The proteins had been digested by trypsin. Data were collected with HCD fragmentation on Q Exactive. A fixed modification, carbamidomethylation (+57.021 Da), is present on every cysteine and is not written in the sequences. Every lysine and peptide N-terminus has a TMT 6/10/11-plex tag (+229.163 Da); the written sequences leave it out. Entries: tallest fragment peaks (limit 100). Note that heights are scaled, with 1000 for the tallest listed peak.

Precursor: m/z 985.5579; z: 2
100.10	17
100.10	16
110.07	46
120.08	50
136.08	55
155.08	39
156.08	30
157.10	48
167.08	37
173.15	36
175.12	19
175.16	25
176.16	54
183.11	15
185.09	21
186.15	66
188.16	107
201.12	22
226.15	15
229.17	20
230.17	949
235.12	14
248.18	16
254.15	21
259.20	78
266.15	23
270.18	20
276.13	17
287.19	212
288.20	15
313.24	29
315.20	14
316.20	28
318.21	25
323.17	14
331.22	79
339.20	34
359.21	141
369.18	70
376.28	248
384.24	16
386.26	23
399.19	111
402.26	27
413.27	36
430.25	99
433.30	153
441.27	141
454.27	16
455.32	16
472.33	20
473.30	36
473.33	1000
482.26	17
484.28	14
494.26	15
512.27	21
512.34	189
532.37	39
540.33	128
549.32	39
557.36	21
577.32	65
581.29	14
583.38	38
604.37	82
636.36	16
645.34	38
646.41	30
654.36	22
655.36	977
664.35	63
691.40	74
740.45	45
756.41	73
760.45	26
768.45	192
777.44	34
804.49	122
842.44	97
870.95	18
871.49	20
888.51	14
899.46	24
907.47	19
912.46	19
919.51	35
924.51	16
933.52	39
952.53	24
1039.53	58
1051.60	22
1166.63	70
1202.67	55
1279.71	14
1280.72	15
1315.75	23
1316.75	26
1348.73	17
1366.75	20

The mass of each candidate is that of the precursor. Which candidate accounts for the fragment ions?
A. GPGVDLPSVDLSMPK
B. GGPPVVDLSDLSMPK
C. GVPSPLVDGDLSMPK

Candidate A, GPGVDLPSVDLSMPK.

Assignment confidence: 99%
Assignments: 473.33 is y(2); 655.36 is b(5); 230.17 is intact tag; 376.28 is y(1); 287.19 is b(1); 768.45 is b(6); 512.34 is a(4); 441.27 is b(3); 540.33 is b(4); 804.49 is y(5); 399.19 is int. PSVD; 604.37 is y(3); 259.20 is a(1); 691.40 is y(4); 369.18 is int. PGVD; 1166.63 is b(10); 1202.67 is y(9); 157.10 is int. GV; 740.45 is a(6); 155.08 is int. PG; 167.08 is int. PS-H2O; 413.27 is a(3); 919.51 is y(6); 1316.75 is y(10) M+1; 952.53 is b(8); 1315.75 is y(10); 1051.60 is b(9); 201.12 is int. LS; 512.27 is int. PSVDL; 254.15 is int. PGV; 185.09 is int. PS; 1366.75 is b(12); 1348.73 is b(12)-H2O; 482.26 is int. PGVDL; 455.32 is y(2)-H2O; 384.24 is b(2); 1280.72 is b(11) M+1; 183.11 is int. LS-H2O; 1279.71 is b(11)